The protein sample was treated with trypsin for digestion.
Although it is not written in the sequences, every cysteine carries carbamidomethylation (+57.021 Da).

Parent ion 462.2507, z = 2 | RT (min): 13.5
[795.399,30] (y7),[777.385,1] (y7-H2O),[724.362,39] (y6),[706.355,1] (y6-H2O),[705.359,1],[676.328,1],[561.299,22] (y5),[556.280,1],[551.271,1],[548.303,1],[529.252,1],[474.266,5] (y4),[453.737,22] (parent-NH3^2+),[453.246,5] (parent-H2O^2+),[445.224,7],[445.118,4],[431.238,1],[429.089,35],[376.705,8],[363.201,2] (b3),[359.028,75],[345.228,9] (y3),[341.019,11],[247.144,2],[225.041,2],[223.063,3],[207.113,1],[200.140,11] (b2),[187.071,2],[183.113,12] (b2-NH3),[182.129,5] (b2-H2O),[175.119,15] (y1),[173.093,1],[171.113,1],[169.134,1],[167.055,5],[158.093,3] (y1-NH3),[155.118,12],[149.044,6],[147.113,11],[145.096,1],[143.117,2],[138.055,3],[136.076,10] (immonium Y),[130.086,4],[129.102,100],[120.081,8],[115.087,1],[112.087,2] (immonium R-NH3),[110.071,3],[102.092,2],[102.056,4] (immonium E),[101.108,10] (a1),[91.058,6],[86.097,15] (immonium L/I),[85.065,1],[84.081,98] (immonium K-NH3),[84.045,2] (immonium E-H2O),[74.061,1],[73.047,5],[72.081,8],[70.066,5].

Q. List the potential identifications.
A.
1. KAYSEGLR | 0.99

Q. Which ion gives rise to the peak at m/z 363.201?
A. For m/z 363.201, the assignment is b3: the first 3 residues (KAY), charge 1+.